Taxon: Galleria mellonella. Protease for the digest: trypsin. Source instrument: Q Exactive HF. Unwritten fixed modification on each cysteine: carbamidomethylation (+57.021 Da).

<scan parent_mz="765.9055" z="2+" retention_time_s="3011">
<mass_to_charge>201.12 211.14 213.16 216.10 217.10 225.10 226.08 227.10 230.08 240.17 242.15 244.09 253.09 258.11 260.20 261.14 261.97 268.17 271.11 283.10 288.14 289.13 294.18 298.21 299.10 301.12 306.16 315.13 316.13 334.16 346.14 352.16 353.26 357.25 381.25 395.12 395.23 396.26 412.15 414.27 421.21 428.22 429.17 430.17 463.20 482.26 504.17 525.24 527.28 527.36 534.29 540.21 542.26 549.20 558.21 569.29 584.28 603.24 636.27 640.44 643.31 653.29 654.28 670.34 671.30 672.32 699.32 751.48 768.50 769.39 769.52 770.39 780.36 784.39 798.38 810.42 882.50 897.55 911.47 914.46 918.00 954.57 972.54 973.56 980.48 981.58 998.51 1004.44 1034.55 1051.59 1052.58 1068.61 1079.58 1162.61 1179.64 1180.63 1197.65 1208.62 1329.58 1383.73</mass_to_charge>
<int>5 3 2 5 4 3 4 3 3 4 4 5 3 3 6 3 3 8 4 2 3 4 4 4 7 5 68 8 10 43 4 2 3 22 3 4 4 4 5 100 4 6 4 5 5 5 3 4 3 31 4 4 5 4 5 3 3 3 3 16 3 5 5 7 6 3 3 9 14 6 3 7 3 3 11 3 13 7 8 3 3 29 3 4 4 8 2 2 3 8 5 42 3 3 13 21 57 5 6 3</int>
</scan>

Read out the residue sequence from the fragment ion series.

A neutral mass of 1529.796 Da follows from the precursor at m/z 765.9055 with charge 2+.

Reading the y ions from the C-terminus, with water plus a proton (19.018) as the start:
y2 260.20: +241.18 = a gap that fits K + L/I (order open)
y3 357.25: +97.05 = P
y4 414.27: +57.02 = G
y5 527.36: +113.09 = L/I
y6 640.44: +113.08 = L/I
y7 768.50: +128.06 = Q
y8 897.55: +129.05 = E
y9 954.57: +57.02 = G
y10 1068.61: +114.04 = N
y11 1197.65: +129.04 = E
y12 1383.73: +186.08 = W
Remaining mass between the last y ion and MH+: 147.07 = F

For the b series, read from the N-terminus and start from a proton (1.007):
b2 334.16: +333.15 = a gap that fits F + W (order open)
b3 463.20: +129.04 = E

From these steps alone: FWENGEQLLGP<241.18>. Read L as L or I.

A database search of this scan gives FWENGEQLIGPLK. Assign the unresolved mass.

- LK: calculated 241.179, observed 241.18
The whole peptide comes to 1529.788 Da, against 1529.796 measured.

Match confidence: confident, 99%
Fragment ions:
y2: 260.20
y3: 357.25
y4: 414.27
y5: 527.36
y6: 640.44
y7: 768.50
y8: 897.55
y9: 954.57
y10: 1068.61
y11: 1197.65
y12: 1383.73
b2: 334.16
b3: 463.20
y4-H2O: 396.26
y10-NH3: 1051.59
y11-H2O: 1179.64
y11-NH3: 1180.63
a2: 306.16
int(PL): 211.14
int(EN-H2O): 226.08
int(QL): 242.15
int(EN): 244.09
int(EQ): 258.11
int(IGP): 268.17
int(ENG-H2O): 283.10
int(WE-CO): 288.14
int(ENG): 301.12
int(GEQ): 315.13
int(WE): 316.13
int(LIGP): 381.25
int(GEQL): 428.22
int(NGEQ): 429.17